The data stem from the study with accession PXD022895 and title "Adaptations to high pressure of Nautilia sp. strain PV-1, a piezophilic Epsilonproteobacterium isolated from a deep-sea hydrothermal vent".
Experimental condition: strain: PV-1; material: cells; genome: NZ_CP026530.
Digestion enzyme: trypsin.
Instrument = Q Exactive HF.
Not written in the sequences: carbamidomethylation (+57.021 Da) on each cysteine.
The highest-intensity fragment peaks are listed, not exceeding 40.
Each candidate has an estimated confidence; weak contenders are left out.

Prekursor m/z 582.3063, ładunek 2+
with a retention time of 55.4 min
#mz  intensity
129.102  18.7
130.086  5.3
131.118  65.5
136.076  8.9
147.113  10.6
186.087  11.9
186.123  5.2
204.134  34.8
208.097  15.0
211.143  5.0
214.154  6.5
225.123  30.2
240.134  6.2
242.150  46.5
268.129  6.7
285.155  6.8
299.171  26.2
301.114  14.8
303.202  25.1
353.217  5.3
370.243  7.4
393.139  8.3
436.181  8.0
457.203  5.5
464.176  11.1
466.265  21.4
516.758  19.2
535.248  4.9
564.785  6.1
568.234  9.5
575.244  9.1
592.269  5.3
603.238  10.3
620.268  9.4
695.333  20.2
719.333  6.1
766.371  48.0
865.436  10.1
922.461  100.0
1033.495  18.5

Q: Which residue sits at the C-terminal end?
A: Residue: lysine (K).

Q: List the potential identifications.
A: LQGVANDYVGK (confident)

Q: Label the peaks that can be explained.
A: [(147.11, "y(1) +K"), (204.13, "y(2) +G"), (303.20, "y(3) +V"), (466.27, "y(4) +Y"), (695.33, "y(6) +ND"), (766.37, "y(7) +A"), (865.44, "y(8) +V"), (922.46, "y(9) +G"), (242.15, "b(2) +LQ"), (299.17, "b(3) +G"), (129.10, "y(1)-H2O"), (130.09, "y(1)-NH3"), (186.12, "y(2)-H2O"), (1033.50, "y(10)-NH3"), (516.76, "y(10)-H2O++"), (225.12, "b(2)-NH3"), (214.15, "a(2)"), (186.09, "internal QG"), (285.16, "internal QGV"), (301.11, "internal AND"), (393.14, "internal NDY"), (464.18, "internal ANDY"), (136.08, "immonium Y")]

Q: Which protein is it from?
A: glutamate synthase (NADPH) (NAMH_1569, B9L6G9, Nautilia profundicola), residues 1279 to 1289.

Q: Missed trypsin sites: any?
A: None were missed.